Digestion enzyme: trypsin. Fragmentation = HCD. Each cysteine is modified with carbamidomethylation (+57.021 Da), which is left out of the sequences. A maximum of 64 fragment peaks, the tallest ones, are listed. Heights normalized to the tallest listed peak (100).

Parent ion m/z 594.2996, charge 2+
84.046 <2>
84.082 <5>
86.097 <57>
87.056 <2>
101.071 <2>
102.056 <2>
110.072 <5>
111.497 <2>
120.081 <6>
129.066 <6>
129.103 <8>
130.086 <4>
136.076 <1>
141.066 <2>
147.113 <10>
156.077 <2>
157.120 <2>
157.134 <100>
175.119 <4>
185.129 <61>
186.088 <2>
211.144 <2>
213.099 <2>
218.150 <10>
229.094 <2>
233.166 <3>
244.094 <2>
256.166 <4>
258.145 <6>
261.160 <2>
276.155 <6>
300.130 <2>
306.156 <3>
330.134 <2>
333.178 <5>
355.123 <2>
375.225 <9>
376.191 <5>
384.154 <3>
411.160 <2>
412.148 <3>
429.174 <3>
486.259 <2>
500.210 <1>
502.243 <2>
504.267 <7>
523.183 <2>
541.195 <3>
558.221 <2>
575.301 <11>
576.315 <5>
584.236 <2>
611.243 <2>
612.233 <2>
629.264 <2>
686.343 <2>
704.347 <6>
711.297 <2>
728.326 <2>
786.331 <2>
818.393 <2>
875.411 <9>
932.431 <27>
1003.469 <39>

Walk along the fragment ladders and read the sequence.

The neutral mass is 1186.585 Da for the 2+ precursor at m/z 594.2996.

y ladder (C-terminus first), start = water + proton (19.018):
y1 147.113: +128.095 = K
y2 276.155: +129.042 = E
y3 375.225: +99.070 = V
y4 504.267: +129.042 = E
y5 575.301: +71.034 = A
y6 704.347: +129.046 = E
y7 818.393: +114.046 = N
y8 875.411: +57.018 = G
y9 932.431: +57.020 = G
y10 1003.469: +71.038 = A
From the final y ion to the full peptide (MH+): 184.12 = a gap that fits A + L/I (order open)

b series, N-terminal residue first, counted from a proton (1.007):
b2 185.129: +184.122 = a gap that fits A + L/I (order open)
b3 256.166: +71.037 = A

Together the steps give <gap 184.122>AGGNEAEVEK, with each open stretch written as its mass.

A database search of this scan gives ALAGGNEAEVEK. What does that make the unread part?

The gap of 184.122 is AL, calculated 184.121.
The whole peptide comes to 1186.583 Da, against 1186.585 measured.

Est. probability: 0.99
Matched peaks: immonium E-H2O at 84.046, immonium K-NH3 at 84.082, immonium L/I at 86.097, immonium N at 87.056, internal AG-CO at 101.071, immonium E at 102.056, internal AG at 129.066, y1-H2O+ at 129.103, y1-NH3+ at 130.086, y1+ at 147.113, a2+ at 157.134, b2+ at 185.129, internal AGG at 186.088, internal GGN at 229.094, internal NE at 244.094, b3+ at 256.166, y2-H2O+ at 258.145, y2+ at 276.155, internal AGGN at 300.130, y3+ at 375.225, y4-H2O+ at 486.259, y10++ at 502.243, y4+ at 504.267, y5+ at 575.301, y6-H2O+ at 686.343, y6+ at 704.347, y7+ at 818.393, y8+ at 875.411, y9+ at 932.431, y10+ at 1003.469